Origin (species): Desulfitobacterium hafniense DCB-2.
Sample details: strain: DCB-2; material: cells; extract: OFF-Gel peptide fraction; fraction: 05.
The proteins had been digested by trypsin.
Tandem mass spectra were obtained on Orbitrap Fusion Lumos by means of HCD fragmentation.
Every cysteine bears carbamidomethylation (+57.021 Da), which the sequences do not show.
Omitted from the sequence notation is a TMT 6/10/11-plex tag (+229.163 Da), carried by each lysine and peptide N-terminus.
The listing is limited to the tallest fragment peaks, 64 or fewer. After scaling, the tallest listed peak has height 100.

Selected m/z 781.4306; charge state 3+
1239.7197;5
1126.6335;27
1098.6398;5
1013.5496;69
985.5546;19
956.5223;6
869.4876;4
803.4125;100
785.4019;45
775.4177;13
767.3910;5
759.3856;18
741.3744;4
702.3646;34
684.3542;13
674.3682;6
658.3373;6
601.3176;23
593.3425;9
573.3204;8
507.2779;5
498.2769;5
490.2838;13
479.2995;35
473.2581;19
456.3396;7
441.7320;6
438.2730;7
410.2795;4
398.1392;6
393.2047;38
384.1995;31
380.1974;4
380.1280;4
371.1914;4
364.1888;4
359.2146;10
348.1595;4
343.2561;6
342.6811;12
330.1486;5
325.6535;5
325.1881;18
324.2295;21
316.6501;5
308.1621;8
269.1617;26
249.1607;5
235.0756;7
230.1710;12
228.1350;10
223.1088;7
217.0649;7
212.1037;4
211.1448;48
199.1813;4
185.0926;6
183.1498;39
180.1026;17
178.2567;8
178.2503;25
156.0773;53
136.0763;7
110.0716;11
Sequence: ENQTTPLLLM[Oxidation]SYLNPLIH (prob. 99%)
Formula: C103[13C]4H173N24[15N]O31S | Calculated mass: 2341.2555 Da | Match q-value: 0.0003 | Protein match: Tryptophan synthase alpha chain (trpA, B8FVH7) | Location: 97-114 | Organism: Desulfitobacterium hafniense | Precursor neutral mass: 2341.270 Da | Specificity: one end was not made by the enzyme | Residues the ladder does not order: P6-L7, Y12-L13, P15-L16
Peak assignments: b(5) (803.4125), b(7) (1013.5496), y(1) (156.0773), int. PL (211.1448), b(5)-H2O (785.4019), int. PL-CO (183.1498), y(4) (479.2995), b(4) (702.3646), b(8) (1126.6335), y(2) (269.1617), b(3) (601.3176), int. PLL (324.2295), b(2) (473.2581), a(7) (985.5546), int. LNP (325.1881), b(4)-H2O (684.3542), p-H2O+++ (775.4177), tag ion (230.1710), H immonium (110.0716), int. LN (228.1350), b(1) (359.2146), y(5) (593.3425), a(3) (573.3204), int. LNPL (438.2730), Y immonium (136.0763), int. M[Oxidation]S-H2O (217.0649), int. M[Oxidation]S (235.0756), a(4) (674.3682), y(8) (956.5223), int. M[Oxidation]SY (398.1392), b(9) (1239.7197), int. LM[Oxidation]S-H2O (330.1486), a(8) (1098.6398), int. NP (212.1037), int. LM[Oxidation]S (348.1595), int. M[Oxidation]SY-H2O (380.1280), y(7) (869.4876), int. SYL (364.1888)